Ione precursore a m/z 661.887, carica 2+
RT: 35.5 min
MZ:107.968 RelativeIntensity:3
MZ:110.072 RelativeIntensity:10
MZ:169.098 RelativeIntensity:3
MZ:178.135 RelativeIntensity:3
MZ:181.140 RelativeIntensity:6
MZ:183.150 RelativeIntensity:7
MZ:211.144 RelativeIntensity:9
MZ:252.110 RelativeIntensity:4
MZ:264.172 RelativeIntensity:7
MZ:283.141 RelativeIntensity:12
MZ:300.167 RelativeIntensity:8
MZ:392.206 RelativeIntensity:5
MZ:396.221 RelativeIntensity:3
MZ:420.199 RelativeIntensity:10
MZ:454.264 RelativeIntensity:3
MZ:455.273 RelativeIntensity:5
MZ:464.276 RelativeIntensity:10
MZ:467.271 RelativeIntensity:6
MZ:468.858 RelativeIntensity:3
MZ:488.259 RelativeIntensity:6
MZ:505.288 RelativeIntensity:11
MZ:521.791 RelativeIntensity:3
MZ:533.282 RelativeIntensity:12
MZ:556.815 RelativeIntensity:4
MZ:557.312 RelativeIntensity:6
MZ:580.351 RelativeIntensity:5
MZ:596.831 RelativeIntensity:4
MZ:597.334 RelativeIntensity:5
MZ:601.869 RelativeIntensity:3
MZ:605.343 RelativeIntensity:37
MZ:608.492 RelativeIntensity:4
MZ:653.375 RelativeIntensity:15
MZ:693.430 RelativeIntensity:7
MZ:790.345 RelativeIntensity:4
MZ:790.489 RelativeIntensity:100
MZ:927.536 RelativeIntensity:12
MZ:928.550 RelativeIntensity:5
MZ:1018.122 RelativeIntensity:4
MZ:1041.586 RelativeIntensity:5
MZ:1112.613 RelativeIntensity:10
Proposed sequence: LPANHPLLTGQR[Label:13C(6)]
Confidence: secure
Alternatives: none
Modified residues: a heavy SILAC label on R12 | Elemental formula: C52[13C]6H97N19O16 | Monoisotopic mass: 1321.7562 Da | Bond coverage: 9 of 11 | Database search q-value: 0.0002 | Organism: Homo sapiens | Stretches of unproven order: T9-Q11
Matched peaks:
110.072 imm. H
169.098 internal PA
181.140 y1
183.150 a2
211.144 b2
252.110 internal NH
264.172 b3-18
283.141 internal PAN
396.221 b4
420.199 internal PANH
455.273 y8-18^2+
464.276 y8^2+
467.271 y4
505.288 a5
533.282 b5
556.815 y10^2+
580.351 y5
596.831 y11-17^2+
597.334 y11-17^2+ M+1
605.343 y11^2+
653.375 prec-17^2+
693.430 y6
790.489 y7
927.536 y8
1041.586 y9
1112.613 y10

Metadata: Sampled organism(s): Homo sapiens. Experimental condition: strain: SNU-1; material: cells; health: stomach cancer; fraction: fraction 7. Proteolysis was carried out with trypsin. Acquisition details: instrument Q Exactive, fragmentation HCD.